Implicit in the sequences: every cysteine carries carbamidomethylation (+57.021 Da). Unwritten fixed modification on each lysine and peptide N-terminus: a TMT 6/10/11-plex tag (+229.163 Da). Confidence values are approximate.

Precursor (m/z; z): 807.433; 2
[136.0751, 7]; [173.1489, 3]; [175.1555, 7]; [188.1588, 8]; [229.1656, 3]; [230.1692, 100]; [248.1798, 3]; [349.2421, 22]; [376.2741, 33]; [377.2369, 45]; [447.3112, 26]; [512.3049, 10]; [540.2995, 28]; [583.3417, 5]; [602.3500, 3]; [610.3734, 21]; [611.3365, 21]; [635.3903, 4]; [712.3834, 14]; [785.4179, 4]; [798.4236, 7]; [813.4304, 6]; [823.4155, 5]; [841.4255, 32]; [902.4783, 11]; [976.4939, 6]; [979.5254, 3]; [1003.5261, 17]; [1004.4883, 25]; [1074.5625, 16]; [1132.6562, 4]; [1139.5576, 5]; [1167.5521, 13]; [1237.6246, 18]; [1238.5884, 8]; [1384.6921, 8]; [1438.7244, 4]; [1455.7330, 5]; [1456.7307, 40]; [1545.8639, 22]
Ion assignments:
  136.08 Y immonium
  230.17 cleaved tag
  349.24 a1
  376.27 y1
  377.24 b1
  447.31 y2
  512.30 a2
  540.30 b2
  583.34 a3
  610.37 y3
  611.34 b3
  712.38 b4
  798.42 p-18^2
  813.43 a5
  823.42 b5-18
  841.43 b5
  902.48 y5
  976.49 a6
  1003.53 y6
  1004.49 b6
  1074.56 y7
  1139.56 a7
  1167.55 b7
  1237.62 y8
  1238.59 b8
Rank 1: FYATEYYAK (very strong, 99%)
Intensity explained: 80%
Backbone bonds with an ion: 8 of 8
From protein: MACPF domain-containing protein (NEMVEDRAFT_v1g211816, A7SG86)
Location: 309-317
Order not shown by the fragments: none

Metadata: This one is from Nematostella vectensis. Experimental condition: material: decellularized mesoglea (extracellular matrix). Proteins were cut into peptides with trypsin. Instrument of acquisition: Q Exactive.